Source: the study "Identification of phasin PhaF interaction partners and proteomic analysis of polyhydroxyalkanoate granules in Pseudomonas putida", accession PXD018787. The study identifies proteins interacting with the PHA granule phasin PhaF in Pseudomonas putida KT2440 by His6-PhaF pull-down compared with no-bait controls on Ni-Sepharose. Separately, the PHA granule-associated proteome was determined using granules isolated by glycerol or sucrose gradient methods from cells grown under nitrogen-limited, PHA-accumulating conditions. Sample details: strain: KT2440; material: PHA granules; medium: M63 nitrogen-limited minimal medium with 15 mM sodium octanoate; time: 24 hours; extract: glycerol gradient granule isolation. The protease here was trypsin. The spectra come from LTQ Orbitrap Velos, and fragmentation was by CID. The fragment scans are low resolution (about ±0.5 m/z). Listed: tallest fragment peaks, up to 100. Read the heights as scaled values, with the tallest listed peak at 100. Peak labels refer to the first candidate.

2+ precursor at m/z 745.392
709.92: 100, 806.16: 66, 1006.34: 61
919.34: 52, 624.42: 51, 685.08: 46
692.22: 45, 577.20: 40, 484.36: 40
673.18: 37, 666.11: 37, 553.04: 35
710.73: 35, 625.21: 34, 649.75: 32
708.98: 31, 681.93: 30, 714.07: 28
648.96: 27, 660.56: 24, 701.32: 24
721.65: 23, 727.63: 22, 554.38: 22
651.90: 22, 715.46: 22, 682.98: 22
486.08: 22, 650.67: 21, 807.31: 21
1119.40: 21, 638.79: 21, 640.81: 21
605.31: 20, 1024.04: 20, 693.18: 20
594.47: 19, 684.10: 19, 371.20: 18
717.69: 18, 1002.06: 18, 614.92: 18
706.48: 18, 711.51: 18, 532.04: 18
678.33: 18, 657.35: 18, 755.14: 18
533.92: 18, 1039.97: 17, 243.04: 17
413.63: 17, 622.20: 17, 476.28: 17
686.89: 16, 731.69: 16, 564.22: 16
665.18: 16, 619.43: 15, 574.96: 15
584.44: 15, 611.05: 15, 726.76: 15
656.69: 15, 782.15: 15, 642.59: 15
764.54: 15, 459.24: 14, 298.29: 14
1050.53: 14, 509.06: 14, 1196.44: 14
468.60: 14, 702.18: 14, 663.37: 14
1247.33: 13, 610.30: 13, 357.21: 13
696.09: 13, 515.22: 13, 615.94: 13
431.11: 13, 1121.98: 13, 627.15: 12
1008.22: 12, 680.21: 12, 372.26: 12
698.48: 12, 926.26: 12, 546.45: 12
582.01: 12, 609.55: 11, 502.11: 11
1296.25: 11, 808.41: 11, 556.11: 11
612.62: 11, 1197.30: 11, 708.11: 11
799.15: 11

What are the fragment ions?
y4 476.28 | y5 577.20 | y6 692.22 | y7 806.16 | y8 919.34 | y9 1006.34 | y10 1119.40 | y11++ 624.42 | b2 243.04 | b3 or y3-H2O 371.20 | y6 13C 693.18 | y7 13C 807.31

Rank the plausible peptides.
LEQLSINDTSITR
Confidence in the match: 99%

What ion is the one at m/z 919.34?
The peak at m/z 919.34 comes from y8, that is, the last 8 residues (INDTSITR), charge 1+.

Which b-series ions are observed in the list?
b2.

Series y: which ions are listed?
y4, y5, y6, y7, y8, y9, y10 and y11.